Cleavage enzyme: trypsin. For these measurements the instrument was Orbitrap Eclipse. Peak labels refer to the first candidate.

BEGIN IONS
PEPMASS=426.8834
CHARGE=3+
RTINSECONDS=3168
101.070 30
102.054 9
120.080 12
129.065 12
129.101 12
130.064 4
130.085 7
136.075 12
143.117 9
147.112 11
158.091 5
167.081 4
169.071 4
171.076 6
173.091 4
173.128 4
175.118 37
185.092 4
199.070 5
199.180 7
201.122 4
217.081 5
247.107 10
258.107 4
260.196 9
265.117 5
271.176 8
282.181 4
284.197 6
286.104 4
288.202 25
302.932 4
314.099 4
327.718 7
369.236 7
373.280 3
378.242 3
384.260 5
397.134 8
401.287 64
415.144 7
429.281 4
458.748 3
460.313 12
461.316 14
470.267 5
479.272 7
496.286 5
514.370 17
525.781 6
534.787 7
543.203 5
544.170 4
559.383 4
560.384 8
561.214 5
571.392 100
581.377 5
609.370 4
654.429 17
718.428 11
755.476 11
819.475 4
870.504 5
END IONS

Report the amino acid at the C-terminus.
Arginine, i.e. R.

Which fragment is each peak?
y1 +R 175.12
y2 +L 288.20
y3 +L 401.29
y4 +L 514.37
y5 +G 571.39
y6 +M(ox) 718.43
y7 +T 819.48
b2 +GA 129.07
b3 +E 258.11
b6 +SDT 561.21
y1-NH3 158.09
y2-NH3 271.18
y3-NH3 384.26
y6-CH4SO 654.43
y7-CH4SO 755.48
y8-CH4SO 870.50
y8-H2O 2+ 458.75
b6-H2O 543.20
a2 101.07
int(ES-H2O) 199.07
int(ES) 217.08
int(GLL) 284.20
Imm-E 102.05

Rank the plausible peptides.
1. GAESDTM(ox)GLLLR (0.99)

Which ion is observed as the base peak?
m/z 571.392: y5, the last 5 residues (GLLLR), charge 1+.